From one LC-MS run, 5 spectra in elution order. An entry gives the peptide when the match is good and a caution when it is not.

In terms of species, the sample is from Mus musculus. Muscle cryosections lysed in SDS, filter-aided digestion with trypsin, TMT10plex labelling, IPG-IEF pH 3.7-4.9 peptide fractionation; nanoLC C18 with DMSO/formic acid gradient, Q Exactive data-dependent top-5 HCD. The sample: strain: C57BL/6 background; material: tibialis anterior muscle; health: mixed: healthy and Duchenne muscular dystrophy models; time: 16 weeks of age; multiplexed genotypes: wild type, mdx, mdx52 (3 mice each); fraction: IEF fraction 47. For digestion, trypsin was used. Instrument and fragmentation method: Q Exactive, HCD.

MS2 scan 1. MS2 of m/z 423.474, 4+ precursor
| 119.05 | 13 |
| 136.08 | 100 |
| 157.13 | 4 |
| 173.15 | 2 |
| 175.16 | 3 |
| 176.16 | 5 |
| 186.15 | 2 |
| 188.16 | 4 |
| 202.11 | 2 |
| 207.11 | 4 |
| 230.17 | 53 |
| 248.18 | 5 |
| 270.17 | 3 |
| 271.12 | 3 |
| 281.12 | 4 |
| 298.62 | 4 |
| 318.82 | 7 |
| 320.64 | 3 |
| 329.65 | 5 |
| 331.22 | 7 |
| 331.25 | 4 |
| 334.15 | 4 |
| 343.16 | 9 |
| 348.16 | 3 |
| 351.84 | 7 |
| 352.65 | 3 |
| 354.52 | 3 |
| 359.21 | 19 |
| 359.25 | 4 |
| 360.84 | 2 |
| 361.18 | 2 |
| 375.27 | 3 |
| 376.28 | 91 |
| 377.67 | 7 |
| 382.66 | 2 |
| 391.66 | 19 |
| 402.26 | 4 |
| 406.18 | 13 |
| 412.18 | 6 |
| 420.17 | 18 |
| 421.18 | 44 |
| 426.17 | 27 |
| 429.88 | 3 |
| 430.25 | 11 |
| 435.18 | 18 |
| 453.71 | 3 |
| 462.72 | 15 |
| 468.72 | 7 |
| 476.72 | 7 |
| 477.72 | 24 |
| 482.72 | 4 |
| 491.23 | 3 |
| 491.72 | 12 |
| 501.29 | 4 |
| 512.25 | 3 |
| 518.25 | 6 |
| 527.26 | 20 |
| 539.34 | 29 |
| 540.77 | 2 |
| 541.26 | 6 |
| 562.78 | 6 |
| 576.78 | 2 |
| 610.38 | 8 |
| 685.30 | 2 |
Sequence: [+229.1629]-EAAENSLVAYK[+229.1629] plus a calcium ion in place of two protons (+37.947 Da), site not determined
Est. probability: 90%
Peaks accounted for:
| 119.05 | 13 | "n/a"
| 136.08 | 100 | "imm. Y"
| 157.13 | 4 | "n/a"
| 173.15 | 2 | "n/a"
| 175.16 | 3 | "n/a"
| 176.16 | 5 | "n/a"
| 186.15 | 2 | "n/a"
| 188.16 | 4 | "n/a"
| 202.11 | 2 | "n/a"
| 207.11 | 4 | "n/a"
| 230.17 | 53 | "tag ion"
| 248.18 | 5 | "n/a"
| 270.17 | 3 | "y2++"
| 271.12 | 3 | "n/a"
| 281.12 | 4 | "n/a"
| 298.62 | 4 | "n/a"
| 318.82 | 7 | "n/a"
| 320.64 | 3 | "n/a"
| 329.65 | 5 | "n/a"
| 331.22 | 7 | "a1"
| 331.25 | 4 | "n/a"
| 334.15 | 4 | "n/a"
| 343.16 | 9 | "n/a"
| 348.16 | 3 | "n/a"
| 351.84 | 7 | "n/a"
| 352.65 | 3 | "n/a"
| 354.52 | 3 | "n/a"
| 359.21 | 19 | "b1"
| 359.25 | 4 | "y1-NH3"
| 360.84 | 2 | "n/a"
| 361.18 | 2 | "n/a"
| 375.27 | 3 | "n/a"
| 376.28 | 91 | "y1"
| 377.67 | 7 | "n/a"
| 382.66 | 2 | "n/a"
| 391.66 | 19 | "n/a"
| 402.26 | 4 | "a2"
| 406.18 | 13 | "n/a"
| 412.18 | 6 | "n/a"
| 420.17 | 18 | "n/a"
| 421.18 | 44 | "n/a"
| 426.17 | 27 | "n/a"
| 429.88 | 3 | "n/a"
| 430.25 | 11 | "b2"
| 435.18 | 18 | "n/a"
| 453.71 | 3 | "n/a"
| 462.72 | 15 | "n/a"
| 468.72 | 7 | "n/a"
| 476.72 | 7 | "n/a"
| 477.72 | 24 | "n/a"
| 482.72 | 4 | "n/a"
| 491.23 | 3 | "n/a"
| 491.72 | 12 | "n/a"
| 501.29 | 4 | "b3"
| 512.25 | 3 | "n/a"
| 518.25 | 6 | "n/a"
| 527.26 | 20 | "n/a"
| 539.34 | 29 | "y2"
| 540.77 | 2 | "n/a"
| 541.26 | 6 | "n/a"
| 562.78 | 6 | "n/a"
| 576.78 | 2 | "n/a"
| 610.38 | 8 | "y3"
| 685.30 | 2 | "n/a"

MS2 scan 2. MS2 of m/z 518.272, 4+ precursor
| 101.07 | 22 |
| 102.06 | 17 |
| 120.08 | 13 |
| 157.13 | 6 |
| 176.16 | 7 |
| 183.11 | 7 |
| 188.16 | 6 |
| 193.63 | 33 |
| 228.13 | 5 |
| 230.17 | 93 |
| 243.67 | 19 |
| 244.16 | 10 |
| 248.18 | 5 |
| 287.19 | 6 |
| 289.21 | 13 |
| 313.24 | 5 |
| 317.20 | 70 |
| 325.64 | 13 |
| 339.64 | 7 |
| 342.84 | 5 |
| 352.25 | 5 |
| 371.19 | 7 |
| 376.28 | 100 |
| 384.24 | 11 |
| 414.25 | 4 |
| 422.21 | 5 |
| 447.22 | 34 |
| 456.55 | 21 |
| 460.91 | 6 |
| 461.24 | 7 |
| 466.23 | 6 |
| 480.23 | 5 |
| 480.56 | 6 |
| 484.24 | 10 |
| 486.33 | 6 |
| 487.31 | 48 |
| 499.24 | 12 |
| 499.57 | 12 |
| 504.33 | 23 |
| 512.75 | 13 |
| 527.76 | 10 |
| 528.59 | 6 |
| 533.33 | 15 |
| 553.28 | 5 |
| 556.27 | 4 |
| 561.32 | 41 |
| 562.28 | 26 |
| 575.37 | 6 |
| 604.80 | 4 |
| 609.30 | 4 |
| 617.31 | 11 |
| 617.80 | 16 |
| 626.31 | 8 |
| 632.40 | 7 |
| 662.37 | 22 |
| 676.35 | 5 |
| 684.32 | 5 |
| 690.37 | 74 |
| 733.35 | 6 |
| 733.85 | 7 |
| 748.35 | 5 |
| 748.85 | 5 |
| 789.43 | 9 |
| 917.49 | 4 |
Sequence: [+229.1629]-SPFEVQVSPEAGAQK[+229.1629] with a calcium ion in place of two protons (+37.947 Da); the site is not settled
Est. probability: 90%
Peaks accounted for:
| 101.07 | 22 | "imm. Q"
| 102.06 | 17 | "imm. E"
| 120.08 | 13 | "imm. F"
| 157.13 | 6 | "n/a"
| 176.16 | 7 | "n/a"
| 183.11 | 7 | "n/a"
| 188.16 | 6 | "n/a"
| 193.63 | 33 | "n/a"
| 228.13 | 5 | "internal VQ"
| 230.17 | 93 | "tag ion"
| 243.67 | 19 | "n/a"
| 244.16 | 10 | "y2-NH3++"
| 248.18 | 5 | "n/a"
| 287.19 | 6 | "n/a"
| 289.21 | 13 | "a1"
| 313.24 | 5 | "n/a"
| 317.20 | 70 | "b1"
| 325.64 | 13 | "n/a"
| 339.64 | 7 | "n/a"
| 342.84 | 5 | "n/a"
| 352.25 | 5 | "n/a"
| 371.19 | 7 | "n/a"
| 376.28 | 100 | "y1"
| 384.24 | 11 | "n/a"
| 414.25 | 4 | "b2"
| 422.21 | 5 | "n/a"
| 447.22 | 34 | "n/a"
| 456.55 | 21 | "n/a"
| 460.91 | 6 | "n/a"
| 461.24 | 7 | "n/a"
| 466.23 | 6 | "n/a"
| 480.23 | 5 | "n/a"
| 480.56 | 6 | "n/a"
| 484.24 | 10 | "y7++"
| 486.33 | 6 | "y2-H2O"
| 487.31 | 48 | "y2-NH3"
| 499.24 | 12 | "n/a"
| 499.57 | 12 | "n/a"
| 504.33 | 23 | "y2"
| 512.75 | 13 | "n/a"
| 527.76 | 10 | "y8++"
| 528.59 | 6 | "n/a"
| 533.33 | 15 | "a3"
| 553.28 | 5 | "n/a"
| 556.27 | 4 | "n/a"
| 561.32 | 41 | "b3"
| 562.28 | 26 | "n/a"
| 575.37 | 6 | "y3"
| 604.80 | 4 | "n/a"
| 609.30 | 4 | "n/a"
| 617.31 | 11 | "n/a"
| 617.80 | 16 | "n/a"
| 626.31 | 8 | "n/a"
| 632.40 | 7 | "y4"
| 662.37 | 22 | "a4"
| 676.35 | 5 | "n/a"
| 684.32 | 5 | "n/a"
| 690.37 | 74 | "b4"
| 733.35 | 6 | "n/a"
| 733.85 | 7 | "n/a"
| 748.35 | 5 | "n/a"
| 748.85 | 5 | "n/a"
| 789.43 | 9 | "b5"
| 917.49 | 4 | "b6"

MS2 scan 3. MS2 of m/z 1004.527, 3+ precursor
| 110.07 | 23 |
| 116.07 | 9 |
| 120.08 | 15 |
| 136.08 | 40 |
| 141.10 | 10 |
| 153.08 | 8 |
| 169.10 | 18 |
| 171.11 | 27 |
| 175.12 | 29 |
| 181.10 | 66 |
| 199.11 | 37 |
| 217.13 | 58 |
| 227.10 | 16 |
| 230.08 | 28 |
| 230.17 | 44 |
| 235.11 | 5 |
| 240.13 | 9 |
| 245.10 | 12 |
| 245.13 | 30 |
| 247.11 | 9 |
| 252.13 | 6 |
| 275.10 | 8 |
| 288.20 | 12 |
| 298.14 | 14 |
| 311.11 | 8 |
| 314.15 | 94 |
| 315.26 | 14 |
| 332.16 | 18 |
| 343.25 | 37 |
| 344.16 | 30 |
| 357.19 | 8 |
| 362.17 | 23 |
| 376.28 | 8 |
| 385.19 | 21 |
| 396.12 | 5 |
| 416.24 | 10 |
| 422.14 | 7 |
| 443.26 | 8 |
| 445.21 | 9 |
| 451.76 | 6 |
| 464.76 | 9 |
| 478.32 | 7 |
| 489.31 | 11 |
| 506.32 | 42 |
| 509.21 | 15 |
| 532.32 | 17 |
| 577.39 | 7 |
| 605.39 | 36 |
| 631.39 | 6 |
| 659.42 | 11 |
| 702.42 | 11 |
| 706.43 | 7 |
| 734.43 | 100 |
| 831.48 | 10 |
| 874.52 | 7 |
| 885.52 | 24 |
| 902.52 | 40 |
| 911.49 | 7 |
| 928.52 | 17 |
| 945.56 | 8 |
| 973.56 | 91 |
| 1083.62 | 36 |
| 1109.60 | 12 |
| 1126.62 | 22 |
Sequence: [+229.1629]-LYVEPAAPFSAPTYM[+15.9949]PTPEAVSRIR picked at isotope +3
Est. probability: 60%
Alternative assignments: [+229.1629]-LYVEPAAP[+15.9949]FSAPTYMPTPEAVSRIR picked at isotope +3, probability 5%; [+229.1629]-LYVEPAAPFSAPTYMP[+15.9949]TPEAVSRIR picked at isotope +3, probability 5%; [+229.1629]-LYVEPAAPFSAP[+15.9949]TYMPTPEAVSRIR picked at isotope +3, probability 5%
Peaks accounted for (best match):
| 110.07 | 23 | "n/a"
| 116.07 | 9 | "n/a"
| 120.08 | 15 | "imm. F"
| 136.08 | 40 | "imm. Y"
| 141.10 | 10 | "n/a"
| 153.08 | 8 | "n/a"
| 169.10 | 18 | "n/a"
| 171.11 | 27 | "n/a"
| 175.12 | 29 | "y1"
| 181.10 | 66 | "n/a"
| 199.11 | 37 | "n/a"
| 217.13 | 58 | "n/a"
| 227.10 | 16 | "n/a"
| 230.08 | 28 | "n/a"
| 230.17 | 44 | "tag ion"
| 235.11 | 5 | "n/a"
| 240.13 | 9 | "internal PAA"
| 245.10 | 12 | "n/a"
| 245.13 | 30 | "n/a"
| 247.11 | 9 | "n/a"
| 252.13 | 6 | "n/a"
| 275.10 | 8 | "n/a"
| 288.20 | 12 | "y2"
| 298.14 | 14 | "internal EPA"
| 311.11 | 8 | "n/a"
| 314.15 | 94 | "internal PFS-H2O"
| 315.26 | 14 | "a1"
| 332.16 | 18 | "internal PFS"
| 343.25 | 37 | "b1"
| 344.16 | 30 | "internal PTY-H2O"
| 357.19 | 8 | "n/a"
| 362.17 | 23 | "internal PTY"
| 376.28 | 8 | "n/a"
| 385.19 | 21 | "n/a"
| 396.12 | 5 | "n/a"
| 416.24 | 10 | "n/a"
| 422.14 | 7 | "n/a"
| 443.26 | 8 | "n/a"
| 445.21 | 9 | "n/a"
| 451.76 | 6 | "n/a"
| 464.76 | 9 | "n/a"
| 478.32 | 7 | "a2"
| 489.31 | 11 | "n/a"
| 506.32 | 42 | "b2"
| 509.21 | 15 | "internal PTYM[+15.9949]"
| 532.32 | 17 | "n/a"
| 577.39 | 7 | "a3"
| 605.39 | 36 | "b3"
| 631.39 | 6 | "n/a"
| 659.42 | 11 | "n/a"
| 702.42 | 11 | "n/a"
| 706.43 | 7 | "a4"
| 734.43 | 100 | "b4"
| 831.48 | 10 | "b5"
| 874.52 | 7 | "a6"
| 885.52 | 24 | "n/a"
| 902.52 | 40 | "b6"
| 911.49 | 7 | "n/a"
| 928.52 | 17 | "n/a"
| 945.56 | 8 | "a7"
| 973.56 | 91 | "b7"
| 1083.62 | 36 | "n/a"
| 1109.60 | 12 | "n/a"
| 1126.62 | 22 | "n/a"

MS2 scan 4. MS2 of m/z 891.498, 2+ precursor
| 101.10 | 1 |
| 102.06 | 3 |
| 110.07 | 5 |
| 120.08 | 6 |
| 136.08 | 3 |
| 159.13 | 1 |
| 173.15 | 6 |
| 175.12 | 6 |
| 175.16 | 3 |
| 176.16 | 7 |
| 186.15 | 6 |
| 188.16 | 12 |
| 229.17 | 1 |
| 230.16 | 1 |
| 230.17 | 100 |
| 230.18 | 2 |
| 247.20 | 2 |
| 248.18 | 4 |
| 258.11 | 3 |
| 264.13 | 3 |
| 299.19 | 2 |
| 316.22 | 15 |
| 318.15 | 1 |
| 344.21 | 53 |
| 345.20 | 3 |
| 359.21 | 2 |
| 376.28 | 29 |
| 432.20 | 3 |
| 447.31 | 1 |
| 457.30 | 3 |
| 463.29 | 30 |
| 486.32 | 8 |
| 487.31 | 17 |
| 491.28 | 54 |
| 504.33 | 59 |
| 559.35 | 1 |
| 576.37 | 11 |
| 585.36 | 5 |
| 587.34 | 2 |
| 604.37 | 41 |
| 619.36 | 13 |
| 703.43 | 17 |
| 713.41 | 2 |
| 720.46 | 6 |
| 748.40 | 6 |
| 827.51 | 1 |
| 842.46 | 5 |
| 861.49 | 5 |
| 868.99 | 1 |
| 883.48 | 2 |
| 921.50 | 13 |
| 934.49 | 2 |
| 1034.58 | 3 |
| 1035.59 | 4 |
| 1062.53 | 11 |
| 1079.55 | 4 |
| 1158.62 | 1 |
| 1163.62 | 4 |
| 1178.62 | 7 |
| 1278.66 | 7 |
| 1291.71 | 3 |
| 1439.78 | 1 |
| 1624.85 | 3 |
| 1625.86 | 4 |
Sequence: [+229.1629]-NFIVW[+31.9898]LEDQK[+229.1629]
Est. probability: 90%
Chemical formula: C77[13C]8H130N16[15N]2O23
Monoisotopic mass: 1780.9765 Da
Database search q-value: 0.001
Residues whose order the peaks leave open: none
Peaks accounted for:
| 101.10 | 1 | "n/a"
| 102.06 | 3 | "imm. E"
| 110.07 | 5 | "n/a"
| 120.08 | 6 | "imm. F"
| 136.08 | 3 | "n/a"
| 159.13 | 1 | "n/a"
| 173.15 | 6 | "n/a"
| 175.12 | 6 | "n/a"
| 175.16 | 3 | "n/a"
| 176.16 | 7 | "n/a"
| 186.15 | 6 | "n/a"
| 188.16 | 12 | "n/a"
| 229.17 | 1 | "n/a"
| 230.16 | 1 | "n/a"
| 230.17 | 100 | "tag ion"
| 230.18 | 2 | "n/a"
| 247.20 | 2 | "n/a"
| 248.18 | 4 | "n/a"
| 258.11 | 3 | "n/a"
| 264.13 | 3 | "n/a"
| 299.19 | 2 | "n/a"
| 316.22 | 15 | "a1"
| 318.15 | 1 | "internal VW[+31.9898]"
| 344.21 | 53 | "b1"
| 345.20 | 3 | "n/a"
| 359.21 | 2 | "n/a"
| 376.28 | 29 | "y1"
| 432.20 | 3 | "n/a"
| 447.31 | 1 | "n/a"
| 457.30 | 3 | "n/a"
| 463.29 | 30 | "a2"
| 486.32 | 8 | "y2-H2O"
| 487.31 | 17 | "y2-NH3"
| 491.28 | 54 | "b2"
| 504.33 | 59 | "y2"
| 559.35 | 1 | "n/a"
| 576.37 | 11 | "a3"
| 585.36 | 5 | "n/a"
| 587.34 | 2 | "b3-NH3"
| 604.37 | 41 | "b3"
| 619.36 | 13 | "y3"
| 703.43 | 17 | "b4"
| 713.41 | 2 | "n/a"
| 720.46 | 6 | "n/a"
| 748.40 | 6 | "y4"
| 827.51 | 1 | "n/a"
| 842.46 | 5 | "n/a"
| 861.49 | 5 | "y5"
| 868.99 | 1 | "n/a"
| 883.48 | 2 | "n/a"
| 921.50 | 13 | "b5"
| 934.49 | 2 | "n/a"
| 1034.58 | 3 | "b6"
| 1035.59 | 4 | "b6 isotope"
| 1062.53 | 11 | "y6-NH3"
| 1079.55 | 4 | "y6"
| 1158.62 | 1 | "n/a"
| 1163.62 | 4 | "b7"
| 1178.62 | 7 | "y7"
| 1278.66 | 7 | "b8"
| 1291.71 | 3 | "y8"
| 1439.78 | 1 | "n/a"
| 1624.85 | 3 | "n/a"
| 1625.86 | 4 | "n/a"

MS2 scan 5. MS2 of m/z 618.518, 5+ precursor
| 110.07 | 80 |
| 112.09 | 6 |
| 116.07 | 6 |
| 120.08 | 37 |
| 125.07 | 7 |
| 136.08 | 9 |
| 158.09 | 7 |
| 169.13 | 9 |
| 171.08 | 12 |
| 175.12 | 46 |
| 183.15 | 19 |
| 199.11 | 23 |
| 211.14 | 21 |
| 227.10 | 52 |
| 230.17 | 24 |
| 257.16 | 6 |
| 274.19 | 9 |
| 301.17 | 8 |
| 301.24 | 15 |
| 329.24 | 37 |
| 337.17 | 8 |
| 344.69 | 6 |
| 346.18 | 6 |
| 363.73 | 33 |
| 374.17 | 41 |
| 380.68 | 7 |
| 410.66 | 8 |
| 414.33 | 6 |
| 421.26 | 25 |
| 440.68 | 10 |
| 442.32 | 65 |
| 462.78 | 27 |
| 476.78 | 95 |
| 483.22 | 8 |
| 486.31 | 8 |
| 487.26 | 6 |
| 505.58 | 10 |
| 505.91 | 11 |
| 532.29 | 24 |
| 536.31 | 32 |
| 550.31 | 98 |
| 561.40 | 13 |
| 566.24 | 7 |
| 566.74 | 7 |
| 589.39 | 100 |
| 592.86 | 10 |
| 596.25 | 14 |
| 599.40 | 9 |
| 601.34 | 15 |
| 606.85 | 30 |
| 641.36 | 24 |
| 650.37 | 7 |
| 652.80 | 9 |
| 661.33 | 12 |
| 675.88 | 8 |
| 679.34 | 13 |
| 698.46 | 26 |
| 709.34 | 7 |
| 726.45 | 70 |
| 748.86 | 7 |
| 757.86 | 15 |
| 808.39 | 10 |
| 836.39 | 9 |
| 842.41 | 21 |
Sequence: [+229.1629]-VIFHPEFLSSTSPLLPVDYEEFVR, carrying a calcium ion in place of two protons (+37.947 Da) at an undetermined site
Est. probability: 90%
Peaks accounted for:
| 110.07 | 80 | "imm. H"
| 112.09 | 6 | "imm. R-NH3"
| 116.07 | 6 | "n/a"
| 120.08 | 37 | "imm. F"
| 125.07 | 7 | "n/a"
| 136.08 | 9 | "imm. Y"
| 158.09 | 7 | "y1-NH3"
| 169.13 | 9 | "n/a"
| 171.08 | 12 | "n/a"
| 175.12 | 46 | "y1"
| 183.15 | 19 | "internal PL-CO"
| 199.11 | 23 | "internal PE-CO"
| 211.14 | 21 | "internal PL"
| 227.10 | 52 | "internal PE"
| 230.17 | 24 | "tag ion"
| 257.16 | 6 | "y2-NH3"
| 274.19 | 9 | "y2"
| 301.17 | 8 | "n/a"
| 301.24 | 15 | "a1"
| 329.24 | 37 | "b1"
| 337.17 | 8 | "n/a"
| 344.69 | 6 | "n/a"
| 346.18 | 6 | "n/a"
| 363.73 | 33 | "b4++"
| 374.17 | 41 | "internal PEF"
| 380.68 | 7 | "n/a"
| 410.66 | 8 | "n/a"
| 414.33 | 6 | "a2"
| 421.26 | 25 | "y3"
| 440.68 | 10 | "n/a"
| 442.32 | 65 | "b2"
| 462.78 | 27 | "n/a"
| 476.78 | 95 | "b6++"
| 483.22 | 8 | "n/a"
| 486.31 | 8 | "n/a"
| 487.26 | 6 | "internal PEFL"
| 505.58 | 10 | "n/a"
| 505.91 | 11 | "n/a"
| 532.29 | 24 | "y4-H2O"
| 536.31 | 32 | "n/a"
| 550.31 | 98 | "b7++"
| 561.40 | 13 | "a3"
| 566.24 | 7 | "n/a"
| 566.74 | 7 | "n/a"
| 589.39 | 100 | "b3"
| 592.86 | 10 | "n/a"
| 596.25 | 14 | "y9++"
| 599.40 | 9 | "n/a"
| 601.34 | 15 | "n/a"
| 606.85 | 30 | "b8++"
| 641.36 | 24 | "b9-H2O++"
| 650.37 | 7 | "b9++"
| 652.80 | 9 | "y10++"
| 661.33 | 12 | "y5-H2O"
| 675.88 | 8 | "n/a"
| 679.34 | 13 | "y5"
| 698.46 | 26 | "a4"
| 709.34 | 7 | "y11++"
| 726.45 | 70 | "b4"
| 748.86 | 7 | "y12-H2O++"
| 757.86 | 15 | "y12++"
| 808.39 | 10 | "n/a"
| 836.39 | 9 | "n/a"
| 842.41 | 21 | "y6"